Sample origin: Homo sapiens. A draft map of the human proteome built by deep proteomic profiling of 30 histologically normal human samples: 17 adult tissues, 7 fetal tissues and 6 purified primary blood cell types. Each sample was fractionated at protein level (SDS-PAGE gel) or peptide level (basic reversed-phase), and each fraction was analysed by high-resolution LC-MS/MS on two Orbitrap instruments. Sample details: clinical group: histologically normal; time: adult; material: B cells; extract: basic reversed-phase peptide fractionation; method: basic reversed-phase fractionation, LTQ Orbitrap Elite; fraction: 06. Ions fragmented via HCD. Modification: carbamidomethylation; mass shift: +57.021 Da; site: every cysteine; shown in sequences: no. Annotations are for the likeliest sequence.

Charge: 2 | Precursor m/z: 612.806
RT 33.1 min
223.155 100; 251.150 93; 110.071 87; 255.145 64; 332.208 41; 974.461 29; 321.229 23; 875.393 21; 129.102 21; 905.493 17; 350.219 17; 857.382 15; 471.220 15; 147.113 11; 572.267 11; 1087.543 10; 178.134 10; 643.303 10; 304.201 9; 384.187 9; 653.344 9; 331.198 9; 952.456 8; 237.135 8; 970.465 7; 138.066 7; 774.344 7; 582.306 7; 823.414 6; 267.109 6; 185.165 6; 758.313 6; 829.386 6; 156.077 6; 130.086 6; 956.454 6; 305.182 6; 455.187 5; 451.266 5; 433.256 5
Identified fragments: 255.145 [y2 +HV] | 384.187 [y3 +E] | 471.220 [y4 +S] | 572.267 [y5 +T] | 643.303 [y6 +A] | 774.344 [y7 +M] | 875.393 [y8 +T] | 974.461 [y9 +V] | 1087.543 [y10 +L] | 251.150 [b2 +HL] | 350.219 [b3 +V] | 451.266 [b4 +T] | 582.306 [b5 +M] | 653.344 [b6 +A] | 970.465 [b9 +TSE] | 237.135 [y2-H2O] | 857.382 [y8-H2O] | 956.454 [y9-H2O] | 332.208 [b3-H2O] | 433.256 [b4-H2O] | 823.414 [b8-H2O] | 952.456 [b9-H2O] | 223.155 [a2] | 267.109 [internal EH] | 455.187 [internal TSEH] | 110.071 [imm. H]
Proposed sequence: HLVTMATSEHV (prob. 99%)
PTMs: none
Chemical formula: C52H85N15O17S
Calculated monoisotopic mass: 1223.5969 Da
Intensity explained: 81%
Neutral mass: 1223.597 Da